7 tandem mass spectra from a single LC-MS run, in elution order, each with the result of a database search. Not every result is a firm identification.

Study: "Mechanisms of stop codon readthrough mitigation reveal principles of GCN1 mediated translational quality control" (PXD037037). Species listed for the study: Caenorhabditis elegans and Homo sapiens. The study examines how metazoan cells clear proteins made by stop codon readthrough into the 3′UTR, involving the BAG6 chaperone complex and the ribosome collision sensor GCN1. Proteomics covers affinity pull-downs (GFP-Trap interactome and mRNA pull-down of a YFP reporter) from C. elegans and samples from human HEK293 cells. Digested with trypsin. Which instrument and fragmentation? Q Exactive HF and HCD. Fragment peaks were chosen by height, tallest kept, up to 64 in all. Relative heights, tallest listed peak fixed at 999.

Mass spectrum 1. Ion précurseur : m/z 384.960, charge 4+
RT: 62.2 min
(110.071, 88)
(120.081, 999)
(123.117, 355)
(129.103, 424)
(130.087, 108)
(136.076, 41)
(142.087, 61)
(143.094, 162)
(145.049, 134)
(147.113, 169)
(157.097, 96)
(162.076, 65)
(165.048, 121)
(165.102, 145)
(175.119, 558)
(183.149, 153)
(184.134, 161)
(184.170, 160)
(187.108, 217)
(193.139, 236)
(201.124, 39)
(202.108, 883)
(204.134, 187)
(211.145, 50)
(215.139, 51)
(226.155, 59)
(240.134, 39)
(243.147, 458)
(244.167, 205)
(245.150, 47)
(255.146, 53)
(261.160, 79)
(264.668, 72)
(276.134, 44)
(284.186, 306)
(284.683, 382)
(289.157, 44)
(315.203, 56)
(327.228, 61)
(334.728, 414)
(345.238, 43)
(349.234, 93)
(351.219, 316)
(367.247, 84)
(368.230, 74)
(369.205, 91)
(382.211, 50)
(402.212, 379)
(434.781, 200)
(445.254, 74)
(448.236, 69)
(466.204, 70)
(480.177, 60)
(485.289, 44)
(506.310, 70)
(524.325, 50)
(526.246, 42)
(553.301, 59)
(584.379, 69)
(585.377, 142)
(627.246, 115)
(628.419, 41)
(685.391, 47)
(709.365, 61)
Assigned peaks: 120.081 = imm. F; 129.103 = y1-H2O+; 244.167 = y2+; 147.113 = y1+; 130.087 = y1-NH3+; 369.205 = y10+++; 110.071 = imm. H; 448.236 = y8++; 709.365 = y7+; 226.155 = y2-H2O+; 553.301 = y10++; 315.203 = y3+; 276.134 = b2+
Top candidate: FQGVPLK[Carboxymethyl]GEAHAPK (0.75)

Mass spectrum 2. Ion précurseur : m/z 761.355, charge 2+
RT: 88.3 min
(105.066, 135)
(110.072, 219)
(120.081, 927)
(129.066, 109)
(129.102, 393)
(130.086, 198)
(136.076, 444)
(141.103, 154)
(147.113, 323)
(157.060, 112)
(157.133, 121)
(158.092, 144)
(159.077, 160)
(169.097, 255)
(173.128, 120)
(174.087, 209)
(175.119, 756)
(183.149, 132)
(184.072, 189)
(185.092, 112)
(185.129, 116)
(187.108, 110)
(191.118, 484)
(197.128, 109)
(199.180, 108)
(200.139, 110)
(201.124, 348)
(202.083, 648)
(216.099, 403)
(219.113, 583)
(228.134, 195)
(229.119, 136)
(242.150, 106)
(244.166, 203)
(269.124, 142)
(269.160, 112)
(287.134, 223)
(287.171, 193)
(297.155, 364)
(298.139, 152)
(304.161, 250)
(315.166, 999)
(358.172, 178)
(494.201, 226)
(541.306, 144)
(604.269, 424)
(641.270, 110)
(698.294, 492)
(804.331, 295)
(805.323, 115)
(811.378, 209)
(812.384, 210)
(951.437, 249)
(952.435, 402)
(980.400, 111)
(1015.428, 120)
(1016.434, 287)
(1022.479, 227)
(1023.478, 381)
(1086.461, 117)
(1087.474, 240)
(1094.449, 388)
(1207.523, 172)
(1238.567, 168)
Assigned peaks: 315.166 = b3+; 175.119 = y1+; 202.083 = b2+; 604.269 = y5+; 1094.449 = y9+; 297.155 = b3-H2O+; 804.331 = y6-H2O+; 304.161 = y2+; 287.134 = y2-NH3+; 174.087 = a2+; 287.171 = a3+; 184.072 = b2-H2O+; 1207.523 = y10+; 298.139 = b3-NH3+; 158.092 = y1-NH3+; 980.400 = y8+
Top candidate: NSLINSAW[Dioxidation]GNEER (0.90)

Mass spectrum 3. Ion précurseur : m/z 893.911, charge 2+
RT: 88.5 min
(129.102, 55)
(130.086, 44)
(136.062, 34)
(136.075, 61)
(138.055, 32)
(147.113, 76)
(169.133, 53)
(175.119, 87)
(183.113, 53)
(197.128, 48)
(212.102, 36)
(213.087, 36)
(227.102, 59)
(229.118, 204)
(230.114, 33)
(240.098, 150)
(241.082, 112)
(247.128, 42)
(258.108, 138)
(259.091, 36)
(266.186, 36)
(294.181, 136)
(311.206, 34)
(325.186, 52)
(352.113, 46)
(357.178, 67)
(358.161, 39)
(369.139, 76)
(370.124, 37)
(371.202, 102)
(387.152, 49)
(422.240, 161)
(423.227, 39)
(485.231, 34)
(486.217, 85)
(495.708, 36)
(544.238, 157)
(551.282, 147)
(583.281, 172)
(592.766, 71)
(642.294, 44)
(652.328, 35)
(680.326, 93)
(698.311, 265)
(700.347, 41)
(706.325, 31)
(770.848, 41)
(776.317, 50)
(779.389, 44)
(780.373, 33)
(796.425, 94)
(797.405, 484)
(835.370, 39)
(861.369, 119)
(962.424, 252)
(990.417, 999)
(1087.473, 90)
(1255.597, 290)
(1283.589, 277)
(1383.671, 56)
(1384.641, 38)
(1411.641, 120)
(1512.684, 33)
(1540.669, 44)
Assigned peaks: 990.417 = b8+; 797.405 = y7+; 1255.597 = a11+; 1283.589 = b11+; 698.311 = b6+; 962.424 = a8+; 229.118 = y2-H2O+; 583.281 = b5+; 422.240 = internal PPVQ; 544.238 = b9++; 551.282 = internal PPVQQ[Deamidated]; 258.108 = internal QQ[Deamidated]; 294.181 = internal PPV; 1411.641 = b12+; 861.369 = b7+; 241.082 = internal Q[Deamidated]E-H2O; 371.202 = b3+; 680.326 = internal PPVQQ[Deamidated]E; 1087.473 = b9+; 486.217 = y4-H2O+; 369.139 = internal QQ[Deamidated]E-H2O; 592.766 = b10++; 357.178 = internal VQQ[Deamidated]; 136.075 = imm. Y; 227.102 = internal EP; 169.133 = internal PV-CO; 325.186 = internal PVQ; 387.152 = internal QQ[Deamidated]E; 197.128 = internal PV; 1540.669 = b13+; 642.294 = b11++; 779.389 = y7-H2O+; 247.128 = y2+; 770.848 = b13++; 700.347 = y6+; 358.161 = y3-H2O+; 835.370 = b14++; 495.708 = b8++; 213.087 = internal PD; 259.091 = internal Q[Deamidated]E; 1512.684 = a13+; 780.373 = y7-NH3+; 230.114 = internal QQ[Deamidated]-CO; 706.325 = b12++
Top candidate: VDRPDDYEPPVQQ[Deamidated]EV (0.98)

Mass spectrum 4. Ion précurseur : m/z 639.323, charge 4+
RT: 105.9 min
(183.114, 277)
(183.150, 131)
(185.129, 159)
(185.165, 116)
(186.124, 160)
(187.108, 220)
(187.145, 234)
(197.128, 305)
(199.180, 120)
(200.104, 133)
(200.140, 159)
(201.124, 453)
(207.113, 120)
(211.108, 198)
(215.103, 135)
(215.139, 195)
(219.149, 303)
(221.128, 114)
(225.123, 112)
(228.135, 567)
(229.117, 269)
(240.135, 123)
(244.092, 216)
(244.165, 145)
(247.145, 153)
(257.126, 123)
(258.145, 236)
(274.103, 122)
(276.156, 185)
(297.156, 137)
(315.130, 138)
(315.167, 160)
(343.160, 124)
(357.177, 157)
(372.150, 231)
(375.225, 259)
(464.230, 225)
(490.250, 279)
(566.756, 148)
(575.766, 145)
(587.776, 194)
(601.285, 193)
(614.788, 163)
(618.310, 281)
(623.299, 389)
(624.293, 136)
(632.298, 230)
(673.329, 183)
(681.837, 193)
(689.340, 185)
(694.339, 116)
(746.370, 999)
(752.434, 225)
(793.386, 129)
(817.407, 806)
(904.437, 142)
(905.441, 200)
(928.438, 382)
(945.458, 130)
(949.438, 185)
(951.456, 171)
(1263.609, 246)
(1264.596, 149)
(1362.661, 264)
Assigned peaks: 746.370 = y7+; 817.407 = y8+; 228.135 = b2+; 201.124 = internal VE-CO; 623.299 = b11-H2O++; 928.438 = y9-NH3+; 219.149 = internal VF-CO; 618.310 = y5+; 490.250 = y4+; 229.117 = internal VE; 1362.661 = b12+; 375.225 = y3+; 1263.609 = b11+; 258.145 = y2-H2O+; 372.150 = internal GAQD; 632.298 = b11++; 464.230 = y9-H2O++; 187.108 = internal DV-CO; 244.092 = internal DQ; 211.108 = b2-NH3+; 587.776 = b10-H2O++; 601.285 = y5-NH3+; 681.837 = b12++; 276.156 = y2+; 689.340 = y6+; 673.329 = b12-NH3++; 315.167 = b3+; 200.140 = a2+; 247.145 = internal VF; 315.130 = internal AQD; 297.156 = b3-H2O+; 215.103 = internal DV; 200.104 = internal QA; 945.458 = y9+; 343.160 = internal QDV; 257.126 = internal QAG
Top candidate: LNSFTERDQTAVFVQAGAQDVEK selected as M+1 (0.99)

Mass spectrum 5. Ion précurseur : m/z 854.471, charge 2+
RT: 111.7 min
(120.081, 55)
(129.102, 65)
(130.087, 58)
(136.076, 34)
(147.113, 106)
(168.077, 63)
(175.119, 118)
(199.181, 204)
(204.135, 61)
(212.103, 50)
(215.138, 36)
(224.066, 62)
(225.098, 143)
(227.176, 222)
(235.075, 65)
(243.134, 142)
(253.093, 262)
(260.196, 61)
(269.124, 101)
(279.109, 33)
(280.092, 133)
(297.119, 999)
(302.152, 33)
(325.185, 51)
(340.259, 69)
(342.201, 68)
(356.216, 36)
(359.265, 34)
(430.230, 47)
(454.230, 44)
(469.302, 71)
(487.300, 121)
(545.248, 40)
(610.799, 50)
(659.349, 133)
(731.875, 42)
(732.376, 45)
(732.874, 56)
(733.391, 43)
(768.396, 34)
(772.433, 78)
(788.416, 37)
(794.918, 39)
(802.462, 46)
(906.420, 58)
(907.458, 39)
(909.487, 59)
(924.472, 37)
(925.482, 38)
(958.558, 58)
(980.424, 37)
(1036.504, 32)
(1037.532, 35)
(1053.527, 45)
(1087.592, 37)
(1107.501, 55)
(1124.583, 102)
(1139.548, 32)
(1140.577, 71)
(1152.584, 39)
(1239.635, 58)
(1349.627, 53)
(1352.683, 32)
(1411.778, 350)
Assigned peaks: 227.176 = b2+; 199.181 = a2+; 659.349 = y6+; 487.300 = y4+; 175.119 = y1+; 772.433 = y7+; 469.302 = b4+; 1140.577 = y10+; 340.259 = b3+; 342.201 = internal LEV; 1239.635 = y11+; 732.874 = y13-NH3++; 925.482 = y8+; 356.216 = internal ILE
Top candidate: LILEVSQH[Oxidation]LGDNVVR (0.70)

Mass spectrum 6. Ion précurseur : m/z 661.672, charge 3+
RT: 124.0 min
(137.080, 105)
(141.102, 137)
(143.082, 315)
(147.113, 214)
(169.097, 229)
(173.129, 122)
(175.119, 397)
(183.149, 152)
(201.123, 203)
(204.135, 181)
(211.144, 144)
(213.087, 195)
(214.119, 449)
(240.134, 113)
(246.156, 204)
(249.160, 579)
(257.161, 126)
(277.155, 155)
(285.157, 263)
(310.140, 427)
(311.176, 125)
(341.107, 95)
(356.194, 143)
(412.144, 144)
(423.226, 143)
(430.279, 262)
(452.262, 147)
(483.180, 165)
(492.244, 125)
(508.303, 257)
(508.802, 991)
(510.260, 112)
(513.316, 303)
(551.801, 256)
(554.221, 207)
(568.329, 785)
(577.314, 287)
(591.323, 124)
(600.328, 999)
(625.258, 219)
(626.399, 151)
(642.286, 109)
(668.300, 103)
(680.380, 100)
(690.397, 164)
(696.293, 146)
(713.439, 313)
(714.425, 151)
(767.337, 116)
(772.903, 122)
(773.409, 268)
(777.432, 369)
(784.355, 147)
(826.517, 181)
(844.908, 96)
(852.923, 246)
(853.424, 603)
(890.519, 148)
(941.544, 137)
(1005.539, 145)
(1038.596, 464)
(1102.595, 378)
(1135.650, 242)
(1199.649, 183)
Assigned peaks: 600.328 = y11++; 568.329 = y11-CH4SO++; 1038.596 = y10-CH4SO+; 214.119 = b3+; 310.140 = internal PPD; 175.119 = y1+; 1102.595 = y10+; 777.432 = y7+; 143.082 = b2+; 513.316 = y5-CH4SO+; 577.314 = y5+; 285.157 = b4+; 430.279 = y4+; 551.801 = y10++; 1135.650 = y11-CH4SO+; 625.258 = b8-NH3+; 246.156 = y2+; 1199.649 = y11+; 826.517 = y8-CH4SO+; 690.397 = y6+; 626.399 = y6-CH4SO+; 890.519 = y8+; 784.355 = b10+; 696.293 = b9-NH3+; 1005.539 = y9+; 356.194 = b5+; 423.226 = internal PPDL; 941.544 = y9-CH4SO+; 257.161 = a4+; 591.323 = y11-H2O++; 767.337 = b10-NH3+; 240.134 = internal AAP; 510.260 = internal PPDLS; 642.286 = b8+
Top candidate: AAAAANN[Deamidated]GAAPPDLSLM[Oxidation]ALAR (0.65) / AAAAAN[Deamidated]NGAAPPDLSLM[Oxidation]ALAR (0.30)

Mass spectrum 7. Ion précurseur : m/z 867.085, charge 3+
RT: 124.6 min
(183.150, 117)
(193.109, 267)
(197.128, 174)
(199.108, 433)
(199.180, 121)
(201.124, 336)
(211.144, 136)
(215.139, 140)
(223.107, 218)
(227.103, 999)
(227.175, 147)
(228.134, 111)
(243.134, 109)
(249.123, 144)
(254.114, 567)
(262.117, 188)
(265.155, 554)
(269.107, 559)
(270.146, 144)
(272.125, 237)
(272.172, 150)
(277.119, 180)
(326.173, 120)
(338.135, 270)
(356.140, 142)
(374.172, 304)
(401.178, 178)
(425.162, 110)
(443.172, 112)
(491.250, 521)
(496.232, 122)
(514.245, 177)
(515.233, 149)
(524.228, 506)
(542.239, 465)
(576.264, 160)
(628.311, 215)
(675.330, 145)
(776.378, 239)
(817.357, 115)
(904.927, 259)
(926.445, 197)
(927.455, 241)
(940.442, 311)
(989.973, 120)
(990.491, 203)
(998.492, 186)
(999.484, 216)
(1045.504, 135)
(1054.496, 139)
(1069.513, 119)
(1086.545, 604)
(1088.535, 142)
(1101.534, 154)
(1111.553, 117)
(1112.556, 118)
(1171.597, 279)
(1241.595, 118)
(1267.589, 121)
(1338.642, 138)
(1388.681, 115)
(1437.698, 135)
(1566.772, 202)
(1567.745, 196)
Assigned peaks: 269.107 = b2+; 265.155 = y2+; 491.250 = y4+; 524.228 = b5-H2O+; 542.239 = b5+; 940.442 = b17++; 374.172 = internal PEF; 904.927 = b16++; 776.378 = b14++; 514.245 = a5+; 356.140 = b3+; 1054.496 = b19++; 989.973 = b18++; 326.173 = internal VEP; 443.172 = b4+; 425.162 = b4-H2O+
Top candidate: HMSSVPVGYTNLQHEQAVEPEFV selected as M+1 (0.90)